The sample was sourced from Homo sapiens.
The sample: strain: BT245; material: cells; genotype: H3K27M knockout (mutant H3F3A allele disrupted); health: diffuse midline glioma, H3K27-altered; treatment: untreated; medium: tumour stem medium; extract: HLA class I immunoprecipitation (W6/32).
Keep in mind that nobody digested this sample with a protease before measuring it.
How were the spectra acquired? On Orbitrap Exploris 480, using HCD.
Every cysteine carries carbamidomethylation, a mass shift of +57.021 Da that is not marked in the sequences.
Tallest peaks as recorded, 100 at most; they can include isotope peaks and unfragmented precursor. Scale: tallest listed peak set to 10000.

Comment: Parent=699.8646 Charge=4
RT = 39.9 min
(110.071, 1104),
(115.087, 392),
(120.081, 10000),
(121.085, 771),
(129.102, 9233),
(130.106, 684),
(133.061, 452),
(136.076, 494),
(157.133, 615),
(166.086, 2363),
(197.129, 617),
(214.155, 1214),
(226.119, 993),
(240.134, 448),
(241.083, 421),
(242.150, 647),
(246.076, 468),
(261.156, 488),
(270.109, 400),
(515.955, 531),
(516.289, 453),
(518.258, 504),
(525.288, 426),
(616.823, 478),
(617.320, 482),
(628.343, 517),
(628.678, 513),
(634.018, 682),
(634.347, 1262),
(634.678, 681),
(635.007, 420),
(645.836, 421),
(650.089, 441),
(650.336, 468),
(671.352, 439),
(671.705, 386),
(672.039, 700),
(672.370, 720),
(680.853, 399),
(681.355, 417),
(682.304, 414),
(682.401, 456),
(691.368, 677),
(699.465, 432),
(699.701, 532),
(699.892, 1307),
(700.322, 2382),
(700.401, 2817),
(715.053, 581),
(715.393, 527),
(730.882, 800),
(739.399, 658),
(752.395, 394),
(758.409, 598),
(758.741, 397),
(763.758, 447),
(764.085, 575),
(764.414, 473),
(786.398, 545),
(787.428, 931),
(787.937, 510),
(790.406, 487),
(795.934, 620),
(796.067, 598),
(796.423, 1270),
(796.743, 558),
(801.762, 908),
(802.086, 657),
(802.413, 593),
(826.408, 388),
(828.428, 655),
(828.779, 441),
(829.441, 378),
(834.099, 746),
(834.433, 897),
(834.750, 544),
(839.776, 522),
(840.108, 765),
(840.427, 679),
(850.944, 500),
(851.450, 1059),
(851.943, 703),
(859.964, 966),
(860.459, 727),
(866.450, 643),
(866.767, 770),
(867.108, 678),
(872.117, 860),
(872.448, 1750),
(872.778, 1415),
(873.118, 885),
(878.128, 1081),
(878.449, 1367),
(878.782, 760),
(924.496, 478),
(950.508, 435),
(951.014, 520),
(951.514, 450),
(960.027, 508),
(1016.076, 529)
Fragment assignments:
m/z 166.086: y1 +F
m/z 242.150: b2 +QL
m/z 739.399: b12²⁺
m/z 795.934: b13²⁺ +L
m/z 859.964: b14²⁺ +Q
m/z 1016.076: b17²⁺ +KAI
m/z 763.758: b19³⁺ +EE
m/z 801.762: b20³⁺ +N
m/z 839.776: b21³⁺ +N
m/z 616.823: b10-NH3²⁺
m/z 680.853: b11-H2O²⁺
m/z 681.355: b11-NH3²⁺
m/z 730.882: b12-NH3²⁺
m/z 787.428: b13-NH3²⁺
m/z 850.944: b14-H2O²⁺
m/z 851.450: b14-NH3²⁺
m/z 950.508: b16-H2O²⁺
m/z 214.155: a2
m/z 110.071: Imm-H
m/z 120.081: Imm-F
m/z 121.085: Imm-F+i
m/z 617.320: b10-NH3²⁺+i
m/z 787.937: b13-NH3²⁺+i
m/z 840.108: b21³⁺+i
m/z 860.459: b14²⁺+i
m/z 951.014: b16-H2O²⁺+i
m/z 951.514: b16-H2O²⁺+2i
Sequence: QLAEKREHEKEVLQKAIEENNNF
Conf.: 99%
Modified residues: none; Calculated monoisotopic mass: 2795.4202 Da; Mass error: +3.2 ppm; Bonds covered: 9 of 22; From protein: Stathmin (STMN1, P16949); Protein positions: 71-93; Taxon: Homo sapiens; Measured neutral mass: 2795.429 Da; Order taken from the database: Q1-L2, A3-V12, K15-I17